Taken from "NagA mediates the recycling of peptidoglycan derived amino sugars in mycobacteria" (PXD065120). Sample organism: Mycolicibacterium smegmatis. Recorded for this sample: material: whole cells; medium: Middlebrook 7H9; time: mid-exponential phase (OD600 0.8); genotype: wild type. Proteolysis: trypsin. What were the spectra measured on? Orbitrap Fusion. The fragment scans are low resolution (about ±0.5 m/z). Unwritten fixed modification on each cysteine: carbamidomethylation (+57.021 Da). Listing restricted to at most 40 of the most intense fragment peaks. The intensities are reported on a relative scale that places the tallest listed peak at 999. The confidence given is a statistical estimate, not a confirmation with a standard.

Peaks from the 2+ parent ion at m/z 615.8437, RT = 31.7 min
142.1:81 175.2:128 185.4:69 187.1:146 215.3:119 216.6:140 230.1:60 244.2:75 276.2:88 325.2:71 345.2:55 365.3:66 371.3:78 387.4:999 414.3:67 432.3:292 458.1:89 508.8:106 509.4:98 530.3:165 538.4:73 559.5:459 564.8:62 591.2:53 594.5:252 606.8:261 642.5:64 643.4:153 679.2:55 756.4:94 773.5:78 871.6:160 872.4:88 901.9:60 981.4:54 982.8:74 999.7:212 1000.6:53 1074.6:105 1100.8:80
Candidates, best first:
1. ITQDLLDRTR [secure, 99%]
PTMs: none; Calculated mass: 1229.6728 Da; Explained intensity: 62%; Backbone bonds with an ion: 6 of 9; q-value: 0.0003; From protein: Chaperone protein DnaK (dnaK, A0QQC8); Residues: 281-290; Organism: Mycolicibacterium smegmatis; Stretches of unproven order: Q3-D4, L5-D7
Assignments:
175.2 y1
187.1 a2
215.3 b2
276.2 y2
325.2 b3-H2O
387.4 y6++
414.3 y3-H2O
432.3 y3
458.1 b4
508.8 y8++
530.3 y4-NH3
559.5 y9++
606.8 parent-H2O++
642.5 y5-H2O
643.4 y5-NH3
756.4 y6-NH3
773.5 y6